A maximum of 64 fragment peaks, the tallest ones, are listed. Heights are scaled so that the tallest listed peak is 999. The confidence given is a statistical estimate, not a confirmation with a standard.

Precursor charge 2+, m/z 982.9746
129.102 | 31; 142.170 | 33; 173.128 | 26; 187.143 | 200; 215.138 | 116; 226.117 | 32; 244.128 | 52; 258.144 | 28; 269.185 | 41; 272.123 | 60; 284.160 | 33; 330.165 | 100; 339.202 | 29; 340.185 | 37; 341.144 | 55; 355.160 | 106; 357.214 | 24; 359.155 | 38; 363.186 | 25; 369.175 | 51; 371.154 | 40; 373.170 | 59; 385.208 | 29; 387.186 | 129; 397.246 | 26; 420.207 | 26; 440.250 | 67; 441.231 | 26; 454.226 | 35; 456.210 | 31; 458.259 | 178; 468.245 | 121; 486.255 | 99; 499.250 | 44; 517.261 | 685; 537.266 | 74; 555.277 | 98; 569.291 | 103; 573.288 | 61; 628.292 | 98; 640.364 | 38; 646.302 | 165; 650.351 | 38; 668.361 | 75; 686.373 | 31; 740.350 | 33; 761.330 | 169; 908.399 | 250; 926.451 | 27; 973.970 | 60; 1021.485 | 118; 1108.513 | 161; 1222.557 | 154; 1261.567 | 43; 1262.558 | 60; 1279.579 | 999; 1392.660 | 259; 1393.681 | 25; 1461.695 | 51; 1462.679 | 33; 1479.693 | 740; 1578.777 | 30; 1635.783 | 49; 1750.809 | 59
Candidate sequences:
  TLDGVSIGNSLFDEPGSQ(deam)K | 98%
Error: -1.4 ppm
Share of listed intensity explained: 87%
Bonds covered: 15 of 18
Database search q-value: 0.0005
Annotation: 129.102 y1-H2O | 187.143 a2 | 215.138 b2 | 226.117 int GVS-H2O | 244.128 int GVS | 258.144 y2-H2O | 272.123 int DGV | 330.165 b3 | 357.214 int GVSI | 359.155 int DGVS | 363.186 y3 | 369.175 b4-H2O | 371.154 int EPGS | 385.208 int LDGV | 387.186 b4 | 420.207 y4 | 458.259 a5 | 468.245 b5-H2O | 486.255 b5 | 499.250 y5-H2O | 517.261 y5 | 555.277 b6-H2O | 573.288 b6 | 628.292 y6-H2O | 646.302 y6 | 668.361 b7-H2O | 686.373 b7 | 740.350 y14(2+) | 761.330 y7 | 908.399 y8 | 926.451 b10-H2O | 973.970 prec-H2O(2+) | 1021.485 y9 | 1108.513 y10 | 1222.557 y11 | 1261.567 y12-H2O | 1262.558 y12-NH3 | 1279.579 y12 | 1392.660 y13 | 1461.695 y14-H2O | 1462.679 y14-NH3 | 1479.693 y14 | 1635.783 y16 | 1750.809 y17

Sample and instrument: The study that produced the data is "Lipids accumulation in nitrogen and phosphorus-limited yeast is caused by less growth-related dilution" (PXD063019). Species in the dataset: Yarrowia lipolytica and Rhodotorula toruloides. Experimental condition: strain: IFO0880; material: cells; method: label-free data-dependent acquisition, Orbitrap Fusion Lumos. Proteins were digested with trypsin. Fragmentation method: HCD.